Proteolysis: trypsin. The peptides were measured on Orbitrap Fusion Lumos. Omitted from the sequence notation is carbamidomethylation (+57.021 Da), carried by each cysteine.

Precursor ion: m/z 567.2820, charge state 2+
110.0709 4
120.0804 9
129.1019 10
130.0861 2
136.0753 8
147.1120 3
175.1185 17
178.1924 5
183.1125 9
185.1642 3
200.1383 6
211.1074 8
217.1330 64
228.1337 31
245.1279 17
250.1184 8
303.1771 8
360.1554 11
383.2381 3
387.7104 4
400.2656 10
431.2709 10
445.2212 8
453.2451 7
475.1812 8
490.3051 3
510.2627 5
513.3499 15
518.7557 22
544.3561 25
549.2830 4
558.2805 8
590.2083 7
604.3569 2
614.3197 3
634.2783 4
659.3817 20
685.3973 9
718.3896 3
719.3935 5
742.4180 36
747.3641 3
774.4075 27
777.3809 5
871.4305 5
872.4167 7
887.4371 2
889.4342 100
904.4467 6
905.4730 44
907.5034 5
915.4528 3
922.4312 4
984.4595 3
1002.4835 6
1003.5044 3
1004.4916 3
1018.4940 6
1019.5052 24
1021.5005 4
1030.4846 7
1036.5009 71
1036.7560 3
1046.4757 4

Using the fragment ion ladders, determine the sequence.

Precursor m/z = 567.2820, charge = 2+, neutral mass = 1132.549 Da.

y series, C-terminal end first, starting from the mass of water plus a proton (19.018):
y1 175.1185: +156.1007 = R
y2 303.1771: +128.0586 = Q
y3 431.2709: +128.0938 = K
y4 544.3561: +113.0852 = L/I
y5 659.3817: +115.0256 = D
y6 774.4075: +115.0258 = D
y7 889.4342: +115.0267 = D
y8 1036.5009: +147.0667 = F
Subtract the last y ion from the whole peptide (MH+): 97.06 = P

b series, reading in from the N-terminus, initial value a proton (1.007):
b2 245.1279: +244.1206 = a gap that may be F + P, or L/I + M (this step gives no order)
b3 360.1554: +115.0275 = D
b4 475.1812: +115.0258 = D
b5 590.2083: +115.0271 = D

For the matched peptide, PFDDDLKQR, the calculated mass is 1132.551 Da. The masses do not tell L from I, so that choice is not read from the ladders.

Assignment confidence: almost certain
Matched peaks: 120.0804 [immonium F], 175.1185 [y(1)], 217.1330 [a(2)], 245.1279 [b(2)], 303.1771 [y(2)], 360.1554 [b(3)], 387.7104 [y(6)^2], 431.2709 [y(3)], 445.2212 [y(7)^2], 475.1812 [b(4)], 518.7557 [y(8)^2], 544.3561 [y(4)], 558.2805 [precursor-18^2], 590.2083 [b(5)], 659.3817 [y(5)], 774.4075 [y(6)], 871.4305 [y(7)-18], 872.4167 [y(7)-17], 889.4342 [y(7)], 1018.4940 [y(8)-18], 1036.5009 [y(8)]